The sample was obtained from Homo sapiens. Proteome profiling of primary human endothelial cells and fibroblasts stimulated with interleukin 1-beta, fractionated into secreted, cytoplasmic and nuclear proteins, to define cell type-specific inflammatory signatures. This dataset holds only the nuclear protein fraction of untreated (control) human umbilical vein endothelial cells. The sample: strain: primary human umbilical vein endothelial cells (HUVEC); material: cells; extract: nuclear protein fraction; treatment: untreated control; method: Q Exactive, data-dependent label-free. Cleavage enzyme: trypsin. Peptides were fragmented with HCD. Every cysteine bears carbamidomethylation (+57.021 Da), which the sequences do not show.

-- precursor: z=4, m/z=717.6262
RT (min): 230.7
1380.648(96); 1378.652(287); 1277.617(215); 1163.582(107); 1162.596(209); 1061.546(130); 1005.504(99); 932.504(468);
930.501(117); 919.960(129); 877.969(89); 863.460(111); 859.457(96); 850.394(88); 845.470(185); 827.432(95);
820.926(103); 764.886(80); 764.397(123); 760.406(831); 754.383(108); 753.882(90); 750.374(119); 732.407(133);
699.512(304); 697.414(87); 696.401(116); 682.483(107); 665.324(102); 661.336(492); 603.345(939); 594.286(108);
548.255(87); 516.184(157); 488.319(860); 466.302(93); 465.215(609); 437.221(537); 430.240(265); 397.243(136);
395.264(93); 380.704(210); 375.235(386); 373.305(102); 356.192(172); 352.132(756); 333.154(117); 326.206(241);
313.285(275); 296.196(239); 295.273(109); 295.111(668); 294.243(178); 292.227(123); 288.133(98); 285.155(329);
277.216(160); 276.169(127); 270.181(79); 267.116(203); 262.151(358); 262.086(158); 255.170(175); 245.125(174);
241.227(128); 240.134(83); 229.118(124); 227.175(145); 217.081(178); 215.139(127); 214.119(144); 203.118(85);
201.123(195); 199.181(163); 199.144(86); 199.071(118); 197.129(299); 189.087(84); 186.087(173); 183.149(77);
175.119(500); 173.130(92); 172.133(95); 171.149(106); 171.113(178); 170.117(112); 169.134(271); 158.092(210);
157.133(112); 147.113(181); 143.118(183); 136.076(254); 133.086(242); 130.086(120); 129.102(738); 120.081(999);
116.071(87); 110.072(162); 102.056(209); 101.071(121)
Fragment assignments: 102.056 -> Imm-E | 120.081 -> Imm-F | 143.118 -> internal-GI-CO | 158.092 -> y(1)-NH3+ | 169.134 -> internal-PV-CO | 171.113 -> internal-GI | 171.149 -> internal-VV-CO | 173.130 -> internal-IS-CO | 175.119 -> y(1)+ | 186.087 -> internal-NA | 189.087 -> internal-TD-CO | 197.129 -> internal-PV | 199.071 -> internal-TD-H2O | 199.144 -> internal-VV | 199.181 -> internal-LI-CO | 201.123 -> internal-IS | 214.119 -> internal-VN | 217.081 -> internal-TD | 227.175 -> internal-LI | 229.118 -> internal-LD | 245.125 -> y(2)-NH3+ | 262.151 -> y(2)+ | 267.116 -> a(2)+ | 270.181 -> internal-VVA | 276.169 -> internal-FK | 285.155 -> internal-AVN | 288.133 -> b(3)-CH4SO+ | 295.111 -> b(2)+ | 296.196 -> internal-PVV | 333.154 -> internal-NAF | 352.132 -> b(3)+ | 356.192 -> internal-AVNA | 375.235 -> y(3)+ | 395.264 -> internal-PVVV | 437.221 -> a(4)+ | 465.215 -> b(4)+ | 466.302 -> internal-PVVVA | 488.319 -> y(4)+ | 603.345 -> y(5)+ | 661.336 -> b(6)+ | 732.407 -> a(7)+ | 753.882 -> y(13)++ | 754.383 -> y(13)++ isotope | 760.406 -> b(7)+ | 845.470 -> y(7)+ | 919.960 -> y(16)++ | 932.504 -> y(8)+ | 1061.546 -> y(9)+ | 1162.596 -> y(10)+ | 1277.617 -> y(11)+
Top candidate: M(+15.99)FGIPVVVAVNAFKTDTESELDLISR
Estimated confidence: 0.99
Elemental formula: C128H207N31O41S
Calculated monoisotopic mass: 2866.4786 Da
Precursor error: -1.0 ppm
Bonds covered: 17 of 25
Species: Homo sapiens
Measured neutral mass: 2866.476 Da
Order not shown by the fragments: M1-F2, P5-V6, V8-V10, N11-F13, K14-T15, E20-L21